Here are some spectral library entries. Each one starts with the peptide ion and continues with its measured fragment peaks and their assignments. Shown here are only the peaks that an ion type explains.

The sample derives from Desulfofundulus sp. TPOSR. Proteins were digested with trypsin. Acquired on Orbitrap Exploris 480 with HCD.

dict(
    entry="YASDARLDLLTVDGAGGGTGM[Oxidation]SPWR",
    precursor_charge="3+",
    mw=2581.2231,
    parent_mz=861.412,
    mz=np.array([136.076,175.120,201.125,207.114,235.111,316.150,458.252,503.254,545.286,601.318,610.318,610.823,749.346,843.421,850.399,892.420,900.440,907.421,964.447,1005.507,1021.462,1092.507,1118.596,1119.607,1149.526,1201.605,1202.613,1219.635,1264.550,1300.666,1433.730,1434.742]),
    intensity=np.array([83,44,22,36,33,20,39,17,45,39,18,21,45,15,17,32,24,45,50,49,100,24,51,63,24,51,54,39,40,16,22,32]),
    ion=["immonium Y","y1","internal TV","a2","b2","internal TVD","y3","b9^2","y4","b11-H2O^2","b11^2","b11^2 M+1","y6","y8-CH4SO","y7","b8","y9-CH4SO","y8","y9","b9","y10","y11","b10","b10 M+1","y12","b11-H2O","b11-NH3","b11","y13","b12-H2O","b13","b13 M+1"]
)
How sure: 90%

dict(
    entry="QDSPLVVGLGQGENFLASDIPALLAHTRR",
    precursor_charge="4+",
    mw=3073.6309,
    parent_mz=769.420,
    mz=np.array([120.082,143.119,171.114,175.122,186.088,228.134,244.093,299.175,331.125,524.241,574.358,640.337,675.390,710.907,739.401,767.450,796.425,840.981,898.004,962.530,982.528,991.038,1055.068,1075.076,1083.583]),
    intensity=np.array([19,22,19,8,9,8,6,10,11,15,40,31,37,100,17,76,21,30,36,17,11,57,15,11,29]),
    ion=["immonium F","internal GL-CO","internal GL","y1","internal GQ","internal GLG","b2","internal LGQ","b3","b5-NH3","y10^2","b6","y12^2","y13^2","b7","y14^2","b8","y15^2","y16^2","y17^2","y18-NH3^2","y18^2","y19^2","y20-NH3^2","y20^2"]
)
How sure: 99%